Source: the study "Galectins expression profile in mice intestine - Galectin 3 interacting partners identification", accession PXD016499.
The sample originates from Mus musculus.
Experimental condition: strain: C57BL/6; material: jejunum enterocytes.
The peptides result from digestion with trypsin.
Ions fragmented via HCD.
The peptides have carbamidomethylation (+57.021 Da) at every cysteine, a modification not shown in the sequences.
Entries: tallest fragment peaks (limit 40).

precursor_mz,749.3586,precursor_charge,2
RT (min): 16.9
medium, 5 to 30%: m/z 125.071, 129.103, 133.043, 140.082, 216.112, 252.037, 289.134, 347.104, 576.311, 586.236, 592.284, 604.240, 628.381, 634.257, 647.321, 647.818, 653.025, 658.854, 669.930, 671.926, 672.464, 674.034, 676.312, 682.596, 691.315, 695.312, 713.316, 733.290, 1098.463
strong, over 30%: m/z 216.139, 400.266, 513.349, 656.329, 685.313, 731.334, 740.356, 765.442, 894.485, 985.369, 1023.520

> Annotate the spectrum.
{"656.329": "y10(2+)", "513.349": "y4", "400.266": "y3", "1023.520": "y8", "740.356": "precursor-H2O(2+)", "985.369": "b8", "894.485": "y7", "765.442": "y6", "628.381": "y5", "1098.463": "b9", "676.312": "b11(2+)", "604.240": "b5", "647.818": "y10-NH3(2+)", "347.104": "b3", "289.134": "int CK", "129.103": "y1-H2O", "647.321": "y10-H2O(2+)", "133.043": "C(cam) immonium", "733.290": "b6", "576.311": "y9(2+)", "586.236": "b5-H2O"}

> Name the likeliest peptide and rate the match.
ADCKEEHDIPRK
Confidence in the match: almost certain
Alternative assignments: none

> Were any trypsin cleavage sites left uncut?
2; cleavage was missed after K4 and R11.